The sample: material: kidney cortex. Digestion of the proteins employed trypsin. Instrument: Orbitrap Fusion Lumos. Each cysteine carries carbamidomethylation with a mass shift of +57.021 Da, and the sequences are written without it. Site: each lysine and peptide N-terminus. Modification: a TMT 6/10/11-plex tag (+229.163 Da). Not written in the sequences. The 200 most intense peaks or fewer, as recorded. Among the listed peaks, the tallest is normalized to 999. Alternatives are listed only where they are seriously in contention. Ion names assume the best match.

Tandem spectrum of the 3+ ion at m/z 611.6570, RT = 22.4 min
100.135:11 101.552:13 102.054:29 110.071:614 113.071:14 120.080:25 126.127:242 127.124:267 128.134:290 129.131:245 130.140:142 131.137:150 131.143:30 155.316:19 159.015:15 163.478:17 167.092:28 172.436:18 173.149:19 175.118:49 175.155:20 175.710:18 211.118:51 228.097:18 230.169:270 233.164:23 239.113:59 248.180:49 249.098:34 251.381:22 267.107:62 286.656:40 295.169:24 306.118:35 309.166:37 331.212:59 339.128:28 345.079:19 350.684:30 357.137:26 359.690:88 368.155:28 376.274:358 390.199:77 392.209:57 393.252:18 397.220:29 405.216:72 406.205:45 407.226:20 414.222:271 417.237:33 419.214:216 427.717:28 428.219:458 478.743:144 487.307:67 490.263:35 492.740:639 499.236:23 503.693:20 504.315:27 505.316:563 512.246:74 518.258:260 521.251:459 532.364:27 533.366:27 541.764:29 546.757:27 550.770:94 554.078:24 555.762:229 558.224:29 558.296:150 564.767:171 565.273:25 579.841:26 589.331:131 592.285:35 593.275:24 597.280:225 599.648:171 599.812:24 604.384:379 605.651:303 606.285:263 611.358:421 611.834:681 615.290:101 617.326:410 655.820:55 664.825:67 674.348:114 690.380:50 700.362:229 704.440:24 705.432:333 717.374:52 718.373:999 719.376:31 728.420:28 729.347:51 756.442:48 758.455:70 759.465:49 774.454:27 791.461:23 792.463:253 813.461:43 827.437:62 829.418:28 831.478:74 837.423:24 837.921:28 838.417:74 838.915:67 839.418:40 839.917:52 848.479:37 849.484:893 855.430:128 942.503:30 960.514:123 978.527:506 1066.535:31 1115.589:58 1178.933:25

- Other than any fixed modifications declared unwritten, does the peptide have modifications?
  No, there is none to report.

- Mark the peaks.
  102.054 immonium E, 110.071 immonium H, 126.127 tag reporter, 127.124 tag reporter, 128.134 tag reporter, 129.131 tag reporter, 130.140 tag reporter, 131.137 tag reporter, 131.143 tag reporter, 211.118 TH-CO internal, 230.169 cleaved tag, 239.113 TH internal, 249.098 HE-H2O internal, 267.107 HE internal, 368.155 THE internal, 376.274 y1, 390.199 b1, 419.214 b5-H2O++, 428.219 b5++, 487.307 y2-H2O, 490.263 a2, 492.740 b6++, 505.316 y2, 512.246 b7-H2O++, 518.258 b2, 521.251 b7++, 555.762 b8-H2O++, 558.296 y8++, 564.767 b8++, 565.273 b8++ 13C, 589.331 a3, 599.812 y9-H2O++, 604.384 y3, 605.651 prec-H2O+++, 606.285 b9-H2O++, 615.290 b9++, 617.326 b3, 655.820 b10-H2O++, 664.825 b10++, 690.380 a4, 700.362 b4-H2O, 705.432 y4, 718.373 b4, 719.376 b4 13C, 729.347 b11++, 774.454 y5-H2O, 792.463 y5, 827.437 a5, 831.478 y6-H2O, 837.423 b5-H2O, 849.484 y6, 855.430 b5, 960.514 y7-H2O, 978.527 y7, 1115.589 y8

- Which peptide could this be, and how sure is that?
  CQVTHEGSTVEK (prob. 99%)

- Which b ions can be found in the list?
  b1, b2, b3, b4, b5, b6, b7, b8, b9, b10 and b11.